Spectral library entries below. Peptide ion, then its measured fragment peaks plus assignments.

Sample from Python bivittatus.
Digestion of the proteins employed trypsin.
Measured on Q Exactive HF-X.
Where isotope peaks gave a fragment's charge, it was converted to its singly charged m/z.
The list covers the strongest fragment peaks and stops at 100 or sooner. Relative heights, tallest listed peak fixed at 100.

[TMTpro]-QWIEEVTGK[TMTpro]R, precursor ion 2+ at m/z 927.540
175.12 4 y1
230.17 3
232.18 1
233.18 3
305.21 3 whole tag
323.22 1
405.28 1 a1
433.27 8 b1
451.32 2
619.35 3 b2
732.44 2 b3
765.49 1 y4
861.48 2 b4
864.56 3 y5
905.53 1
918.54 1 prec-H2O²⁺
990.52 2 b5
993.60 4 y6
1089.59 2 b6
1092.72 1
1122.64 4 y7
1235.73 4 y8
1252.85 7
1421.81 8 y9
1549.87 2
1621.91 2
1624.92 1
1675.91 5
1677.90 1
1679.94 4
1692.94 39
1696.96 34
1721.94 2
1724.94 1
1794.04 1
1837.05 10
1853.85 3
1854.07 100 prec
Match probability: 99%

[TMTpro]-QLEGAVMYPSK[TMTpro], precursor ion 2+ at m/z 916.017
110.07 4
120.08 2
136.08 3 Imm-Y
138.05 2
155.08 3
173.15 2
175.12 1
179.17 2
185.09 2 internal PS
213.09 8
228.13 2 internal GAV
230.17 25
232.18 3
233.18 6
248.19 2
267.12 2 internal MY-CO
270.11 5
295.11 2 internal MY
305.21 16 whole tag
322.24 2
323.23 8
326.17 1
339.13 2
344.72 2
355.20 1
388.29 5
395.19 1
405.28 8 a1
406.24 2
417.18 2
420.24 2
433.27 40 b1
451.32 29 y1
479.28 2
480.29 4
518.36 5 a2
538.35 5 y2
546.36 17 b2
548.34 1
552.37 4
562.32 1
609.39 5
617.39 3 y3-H2O
634.40 3
635.41 100 y3
643.35 2 y9²⁺
647.40 4 a3
675.40 24 b3
677.34 8
706.44 11
732.42 13 b4
760.38 2
763.46 7
773.39 2
775.46 10 a5
798.47 32 y4
803.46 42 b5
814.47 2
824.38 1
832.49 17
871.45 2
874.53 5 a6
877.44 2
885.50 1 b6-NH3
897.44 1
902.53 46 b6
929.51 22 y5
1001.52 3
1005.57 3 a7
1028.58 9 y6
1033.57 42 b7
1041.51 4
1099.61 3 y7
1129.56 1
1156.64 10 y8
1168.64 8 a8
1196.63 30 b8
1267.67 1 y9-H2O
1285.68 4 y9
1380.72 2 b10
1398.76 5 y10
1526.82 1
1601.87 3
1656.89 5
1670.89 7
1674.91 50
1813.01 5
1831.03 78 prec
1866.87 6
1930.87 4
1952.96 2
1979.96 3
2043.96 3
2062.99 1
2128.00 2
Match probability: 99%

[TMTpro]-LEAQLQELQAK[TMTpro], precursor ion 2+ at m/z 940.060
110.07 3
112.09 1
120.08 4
136.08 3
138.06 1
173.15 2
175.12 4
176.16 1
179.17 4
200.10 2 internal AQ
226.12 1
230.17 16
232.18 3
233.18 19
242.15 2 internal QL
251.20 2
305.21 20 whole tag
323.23 10
388.29 6
390.30 11 a1
404.28 2
406.26 2
418.30 30 b1
418.32 1
420.24 3
434.26 3
451.32 41 y1
481.25 1
519.35 3 a2
522.36 26 y2
534.36 1
538.35 4
547.34 24 b2
569.33 2
570.29 1
580.36 3
590.39 3 a3
618.38 19 b3
632.41 1 y3-H2O
633.39 4 y3-NH3
635.41 4
646.41 2
650.42 18 y3
650.87 2
700.40 2
705.38 1
718.44 5 a4
738.43 3
746.44 32 b4
763.50 19 y4
792.46 1
831.53 3 a5
859.52 22 b5
874.54 1 y5-H2O
876.55 3
892.54 14 y5
931.56 3
931.98 1
959.58 2 a6
963.44 1
987.58 7 b6
988.58 11
1003.58 6 y6-NH3
1020.60 13 y6
1029.56 2
1031.53 7
1041.58 1
1089.63 2
1100.61 2
1116.62 27 b7
1131.61 1
1133.69 12 y7
1142.65 2
1175.59 2
1197.64 2
1229.71 20 b8
1245.73 4
1247.74 3
1261.74 5 y8
1333.79 8
1358.77 15
1386.85 8
1429.81 7
1444.80 2 y10-NH3
1462.83 7
1557.85 2
1575.91 2
1647.94 3
1650.96 2
1689.96 1
1698.94 2
1700.98 2
1701.96 9
1704.98 4
1718.98 63
1724.00 33
1724.83 3
1816.02 4
1863.09 11
1880.12 100
Match probability: 99%